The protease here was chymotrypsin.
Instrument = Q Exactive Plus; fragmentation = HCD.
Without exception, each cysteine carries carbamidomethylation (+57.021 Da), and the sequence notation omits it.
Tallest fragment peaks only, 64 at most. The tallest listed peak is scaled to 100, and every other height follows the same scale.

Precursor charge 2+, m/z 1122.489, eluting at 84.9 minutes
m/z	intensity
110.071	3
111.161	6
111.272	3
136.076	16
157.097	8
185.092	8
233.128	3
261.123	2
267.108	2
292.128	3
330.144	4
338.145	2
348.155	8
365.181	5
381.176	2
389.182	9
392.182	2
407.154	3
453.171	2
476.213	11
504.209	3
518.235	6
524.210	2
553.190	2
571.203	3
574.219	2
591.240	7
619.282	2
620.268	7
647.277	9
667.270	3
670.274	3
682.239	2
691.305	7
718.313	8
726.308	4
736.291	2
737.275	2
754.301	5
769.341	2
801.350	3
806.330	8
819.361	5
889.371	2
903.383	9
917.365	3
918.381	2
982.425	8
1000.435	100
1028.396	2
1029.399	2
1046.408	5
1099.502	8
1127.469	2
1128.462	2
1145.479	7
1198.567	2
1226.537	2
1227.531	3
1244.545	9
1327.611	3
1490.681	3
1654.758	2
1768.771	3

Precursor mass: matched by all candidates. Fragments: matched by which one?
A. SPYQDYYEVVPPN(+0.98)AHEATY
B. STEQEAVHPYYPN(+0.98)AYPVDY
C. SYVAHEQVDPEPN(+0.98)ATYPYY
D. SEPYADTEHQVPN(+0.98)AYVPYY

Chosen: A (SPYQDYYEVVPPN(+0.98)AHEATY).

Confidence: 99%
Explained peaks:
620.268 → y5
691.305 → y6
806.330 → y7
903.383 → y8
1000.435 → y9
1099.502 → y10
1198.567 → y11
1327.611 → y12
1490.681 → y13
1768.771 → y15
185.092 → b2
348.155 → b3
476.213 → b4
591.240 → b5
754.301 → b6
917.365 → b7
1046.408 → b8
1145.479 → b9
1244.545 → b10
982.425 → y9-H2O
330.144 → b3-H2O
574.219 → b5-NH3
736.291 → b6-H2O
737.275 → b6-NH3
1028.396 → b8-H2O
1127.469 → b9-H2O
1226.537 → b10-H2O
157.097 → a2
726.308 → a6
889.371 → a7
233.128 → internal PY-CO
261.123 → internal PY
267.108 → internal HE
292.128 → internal YQ
338.145 → internal AHE
381.176 → internal PPN(+0.98)A
389.182 → internal PYQ
392.182 → internal YEV
407.154 → internal YQD
453.171 → internal N(+0.98)AHE
504.209 → internal PYQD
518.235 → internal PPN(+0.98)AH
571.203 → internal DYYE
647.277 → internal PPN(+0.98)AHE
667.270 → internal PYQDY
110.071 → H immonium
136.076 → Y immonium
1029.399 → b8-H2O iso1
1227.531 → b10-H2O iso1